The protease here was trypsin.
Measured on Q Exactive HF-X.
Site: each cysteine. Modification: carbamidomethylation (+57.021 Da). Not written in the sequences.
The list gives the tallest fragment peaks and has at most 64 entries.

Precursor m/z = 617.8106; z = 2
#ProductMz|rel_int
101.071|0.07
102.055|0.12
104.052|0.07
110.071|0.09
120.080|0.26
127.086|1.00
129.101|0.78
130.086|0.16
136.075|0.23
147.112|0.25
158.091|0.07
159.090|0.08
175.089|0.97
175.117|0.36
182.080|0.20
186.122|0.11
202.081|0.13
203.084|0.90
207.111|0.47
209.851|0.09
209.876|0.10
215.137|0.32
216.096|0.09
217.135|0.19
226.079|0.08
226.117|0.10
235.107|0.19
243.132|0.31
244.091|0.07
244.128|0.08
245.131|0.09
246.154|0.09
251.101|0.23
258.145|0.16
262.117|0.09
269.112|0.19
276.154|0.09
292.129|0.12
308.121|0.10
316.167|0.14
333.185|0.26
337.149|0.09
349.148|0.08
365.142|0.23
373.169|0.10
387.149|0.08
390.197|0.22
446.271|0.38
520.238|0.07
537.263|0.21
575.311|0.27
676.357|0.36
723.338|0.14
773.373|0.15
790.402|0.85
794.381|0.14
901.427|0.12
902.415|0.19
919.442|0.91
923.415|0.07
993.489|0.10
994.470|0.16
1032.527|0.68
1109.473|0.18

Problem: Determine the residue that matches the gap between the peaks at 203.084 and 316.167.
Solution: The observed gap, 113.083, agrees with the residue mass of leucine or isoleucine (L/I), 113.084.

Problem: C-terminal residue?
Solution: Residue: arginine (R).

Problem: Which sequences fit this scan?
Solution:
1. AMLENTELSAR [confident, 99%]

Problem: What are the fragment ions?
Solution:
ion	m/z
imm. E	102.06
imm. M	104.05
y1-NH3	158.09
a2	175.09
y1	175.12
b2	203.08
int LE-CO	215.14
int NT	216.10
int ML-CO	217.14
int EN-H2O	226.08
int LE	243.13
int EN	244.09
int ML	245.13
y2	246.15
b3	316.17
y3	333.19
y4	446.27
y5	575.31
y6	676.36
y7-NH3	773.37
y7	790.40
y8-H2O	901.43
b8	902.42
y8	919.44
y9	1032.53

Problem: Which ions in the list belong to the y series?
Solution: y1, y2, y3, y4, y5, y6, y7, y8 and y9.

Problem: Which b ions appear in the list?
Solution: b2, b3 and b8.

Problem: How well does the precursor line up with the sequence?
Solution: We calculate m/z 617.8084, so the error is +3.5 ppm.

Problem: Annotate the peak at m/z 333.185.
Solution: Ion y3 is the peak at m/z 333.185: the last 3 residues (SAR), charge 1+.